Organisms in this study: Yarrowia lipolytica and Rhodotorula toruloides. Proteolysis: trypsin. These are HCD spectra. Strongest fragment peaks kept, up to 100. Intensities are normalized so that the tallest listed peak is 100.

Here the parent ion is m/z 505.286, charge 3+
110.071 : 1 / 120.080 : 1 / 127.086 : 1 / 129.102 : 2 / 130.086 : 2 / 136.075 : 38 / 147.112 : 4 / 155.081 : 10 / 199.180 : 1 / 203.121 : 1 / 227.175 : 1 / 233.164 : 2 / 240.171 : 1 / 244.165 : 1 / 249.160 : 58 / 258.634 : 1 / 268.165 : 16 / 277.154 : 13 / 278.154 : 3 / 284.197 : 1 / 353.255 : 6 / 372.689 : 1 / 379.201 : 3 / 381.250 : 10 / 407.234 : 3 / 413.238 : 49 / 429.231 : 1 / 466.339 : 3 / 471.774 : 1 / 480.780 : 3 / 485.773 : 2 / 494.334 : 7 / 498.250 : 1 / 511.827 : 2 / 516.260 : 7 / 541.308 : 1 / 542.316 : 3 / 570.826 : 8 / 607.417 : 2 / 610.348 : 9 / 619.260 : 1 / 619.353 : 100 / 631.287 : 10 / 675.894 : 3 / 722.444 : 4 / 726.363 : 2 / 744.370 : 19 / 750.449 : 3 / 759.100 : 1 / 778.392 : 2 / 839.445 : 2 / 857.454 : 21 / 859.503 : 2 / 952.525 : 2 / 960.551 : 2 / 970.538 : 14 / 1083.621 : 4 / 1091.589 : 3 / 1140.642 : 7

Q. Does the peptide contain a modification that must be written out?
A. None to report.

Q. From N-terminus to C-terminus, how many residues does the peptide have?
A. Length: 13 residues.

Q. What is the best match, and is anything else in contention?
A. YLPGLLLLDHTMK - secure

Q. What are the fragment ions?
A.
Imm-H	110.071
int. PG-CO	127.086
y1-H2O+	129.102
y1-NH3+	130.086
Imm-Y	136.075
y1+	147.112
int. PG	155.081
int. LL-CO	199.180
int. LL	227.175
a2+	249.160
y4++	258.634
int. LPG	268.165
b2+	277.154
y2+	278.154
int. GLL	284.197
y6++	372.689
y3+	379.201
int. LPGL	381.250
y11+++	413.238
y7++	429.231
y8++	485.773
int. PGLLL	494.334
y4-H2O+	498.250
y4+	516.260
y9++	542.316
y10++	570.826
int. PGLLLL	607.417
y11-H2O++	610.348
y11++	619.353
y5+	631.287
y12++	675.894
y6-H2O+	726.363
y6+	744.370
y7-H2O+	839.445
y7+	857.454
y8-H2O+	952.525
y8+	970.538
y9+	1083.621
y10+	1140.642